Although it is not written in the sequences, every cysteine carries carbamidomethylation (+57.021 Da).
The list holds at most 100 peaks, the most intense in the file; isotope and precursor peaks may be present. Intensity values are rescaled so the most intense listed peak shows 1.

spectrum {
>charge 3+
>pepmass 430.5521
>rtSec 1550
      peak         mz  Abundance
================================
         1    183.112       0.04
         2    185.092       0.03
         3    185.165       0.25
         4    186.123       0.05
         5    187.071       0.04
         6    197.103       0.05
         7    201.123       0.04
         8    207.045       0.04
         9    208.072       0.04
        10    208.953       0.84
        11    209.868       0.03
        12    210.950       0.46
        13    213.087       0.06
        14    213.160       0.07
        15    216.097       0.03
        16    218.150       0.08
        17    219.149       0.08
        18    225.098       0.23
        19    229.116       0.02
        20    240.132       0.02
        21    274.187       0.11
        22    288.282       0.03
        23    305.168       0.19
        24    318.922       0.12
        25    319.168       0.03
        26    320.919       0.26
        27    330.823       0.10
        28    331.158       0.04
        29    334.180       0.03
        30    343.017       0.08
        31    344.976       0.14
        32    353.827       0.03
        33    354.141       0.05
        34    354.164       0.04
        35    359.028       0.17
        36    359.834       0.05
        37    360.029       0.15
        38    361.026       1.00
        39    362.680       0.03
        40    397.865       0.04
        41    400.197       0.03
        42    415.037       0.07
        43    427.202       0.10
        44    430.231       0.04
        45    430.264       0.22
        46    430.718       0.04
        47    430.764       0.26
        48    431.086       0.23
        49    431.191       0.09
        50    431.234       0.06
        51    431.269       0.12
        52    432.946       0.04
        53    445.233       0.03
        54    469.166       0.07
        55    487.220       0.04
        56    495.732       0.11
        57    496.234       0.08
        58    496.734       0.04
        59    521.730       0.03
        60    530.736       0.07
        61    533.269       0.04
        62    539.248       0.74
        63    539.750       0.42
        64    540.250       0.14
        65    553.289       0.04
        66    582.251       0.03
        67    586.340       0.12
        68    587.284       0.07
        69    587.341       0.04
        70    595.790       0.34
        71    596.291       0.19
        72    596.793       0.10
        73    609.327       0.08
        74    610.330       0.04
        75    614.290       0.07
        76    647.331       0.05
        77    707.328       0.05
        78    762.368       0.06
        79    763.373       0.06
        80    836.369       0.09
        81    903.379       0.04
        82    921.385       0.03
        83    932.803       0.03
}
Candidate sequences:
#1 VLSHEDFMRR | 0.99
PTMs: none; Chemical formula: C55H88N18O16S; Theoretical neutral mass: 1288.6346 Da; Error: -0.1 ppm; Explained intensity: 36%; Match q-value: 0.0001; From protein: Protein arginine methyltransferase NDUFAF7 (CTHT_0060880, G0SF57); Organism: Chaetomium thermophilum; Precursor neutral mass: 1288.634 Da; Residues the ladder does not order: F7-R10
Peak labels:
  539.248 y_8^2
  539.750 y_8^2 M+1
  595.790 y_9^2
  185.165 a_2
  305.168 y_4^2
  596.291 y_9^2 M+1
  540.250 y_8^2 M+2
  495.732 y_7^2
  596.793 y_9^2 M+2
  427.202 y_6^2
  330.823 y_7^3
  836.369 y_6-NH3
  496.234 y_7^2 M+1
  609.327 y_4
  213.160 b_2
  530.736 y_8-NH3^2
  469.166 int SHED
  354.141 int SHE
  359.834 y_8^3
  707.328 y_5-NH3
  331.158 y_7^3 M+1
  610.330 y_4 M+1
  496.734 y_7^2 M+2
  354.164 y_5-NH3^2
  487.220 y_7-NH3^2
  362.680 y_5^2
  445.233 y_3-NH3

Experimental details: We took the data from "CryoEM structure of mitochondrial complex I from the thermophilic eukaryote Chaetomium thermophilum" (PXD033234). The sample is from Thermochaetoides thermophila. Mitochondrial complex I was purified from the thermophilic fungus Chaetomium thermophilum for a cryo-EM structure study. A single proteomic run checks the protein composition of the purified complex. Experimental condition: material: purified mitochondrial complex I. Digestion: trypsin. MS/MS on Orbitrap Fusion Lumos, fragmentation by HCD.